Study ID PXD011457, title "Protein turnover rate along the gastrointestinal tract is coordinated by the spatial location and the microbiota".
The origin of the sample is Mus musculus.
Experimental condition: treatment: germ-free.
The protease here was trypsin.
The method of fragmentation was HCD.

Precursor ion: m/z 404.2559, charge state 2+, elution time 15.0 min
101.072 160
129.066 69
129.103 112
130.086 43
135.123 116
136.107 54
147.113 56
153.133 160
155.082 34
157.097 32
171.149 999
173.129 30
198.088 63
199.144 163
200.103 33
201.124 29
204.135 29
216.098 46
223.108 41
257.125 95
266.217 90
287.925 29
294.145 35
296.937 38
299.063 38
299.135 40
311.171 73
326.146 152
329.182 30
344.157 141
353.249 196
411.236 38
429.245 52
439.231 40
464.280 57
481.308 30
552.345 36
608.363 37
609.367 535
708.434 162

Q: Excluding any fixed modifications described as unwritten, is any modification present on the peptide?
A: Reportable modification: yes; a heavy SILAC label on K8.

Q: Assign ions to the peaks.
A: 153.133 y1 +K(+6.02), 266.217 y2 +L, 353.249 y3 +S, 481.308 y4 +Q, 552.345 y5 +A, 609.367 y6 +G, 708.434 y7 +V, 199.144 b2 +VV, 135.123 y1-H2O, 136.107 y1-NH3, 464.280 y4-NH3, 171.149 a2, 129.066 GA internal, 129.103 VG-CO internal, 157.097 VG internal, 173.129 SL-CO internal, 198.088 QS-H2O internal, 200.103 AQ internal, 201.124 SL internal, 216.098 QS internal, 257.125 GAQ internal, 311.171 QSL-H2O internal, 329.182 QSL internal, 344.157 GAQS internal, 101.072 immonium Q

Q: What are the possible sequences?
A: VVGAQSLK(+6.02) (confident)

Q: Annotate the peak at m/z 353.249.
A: You are looking at y3 at m/z 353.249, which corresponds to the last 3 residues (SLK), charge 1+.

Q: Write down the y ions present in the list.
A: y1, y2, y3, y4, y5, y6 and y7.